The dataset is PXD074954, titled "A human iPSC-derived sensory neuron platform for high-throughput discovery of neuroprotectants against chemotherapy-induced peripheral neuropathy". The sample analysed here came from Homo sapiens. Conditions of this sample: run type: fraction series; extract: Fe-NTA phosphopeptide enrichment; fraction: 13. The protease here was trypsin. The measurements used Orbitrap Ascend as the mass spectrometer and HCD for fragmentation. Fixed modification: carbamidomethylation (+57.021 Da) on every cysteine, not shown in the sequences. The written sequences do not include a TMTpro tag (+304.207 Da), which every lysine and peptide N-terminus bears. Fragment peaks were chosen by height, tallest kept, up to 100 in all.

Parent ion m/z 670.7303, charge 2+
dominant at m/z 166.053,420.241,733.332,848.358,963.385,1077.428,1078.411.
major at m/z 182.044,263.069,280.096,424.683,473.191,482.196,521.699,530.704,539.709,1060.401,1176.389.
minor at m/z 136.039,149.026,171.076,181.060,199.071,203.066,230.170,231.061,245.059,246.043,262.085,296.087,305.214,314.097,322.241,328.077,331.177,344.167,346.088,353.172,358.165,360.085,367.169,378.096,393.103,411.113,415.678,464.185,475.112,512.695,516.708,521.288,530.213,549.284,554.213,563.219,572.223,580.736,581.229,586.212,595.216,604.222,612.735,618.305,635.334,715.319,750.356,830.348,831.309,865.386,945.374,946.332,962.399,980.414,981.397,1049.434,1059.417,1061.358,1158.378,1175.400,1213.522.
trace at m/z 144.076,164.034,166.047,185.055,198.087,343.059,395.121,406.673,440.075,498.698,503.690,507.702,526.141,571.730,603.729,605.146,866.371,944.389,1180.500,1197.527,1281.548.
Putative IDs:
* DES[Phospho]DDDNM[Oxidation]	99%
Modified residues: phosphorylation on S3 and oxidation on M8
Calculated mass: 1339.4448 Da
Error: +1.0 ppm
Bonds covered: 6 of 7
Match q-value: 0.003
Protein's organism: Homo sapiens
Precursor neutral mass: 1339.446 Da
Residues whose order the peaks leave open: S3-D4
Ion assignments:
  166.053 y1
  262.085 y2-18
  263.069 y2-17
  280.096 y2
  305.214 whole tag
  346.088 internal-DDD
  378.096 y3-17
  395.121 y3
  420.241 b1
  521.288 a2
  549.284 b2
  618.305 b3-98
  733.332 b4-98
  831.309 b4
  848.358 b5-98
  946.332 b5
  963.385 b6-98
  1061.358 b6
  1077.428 b7-98
  1158.378 b7-17
  1175.400 b7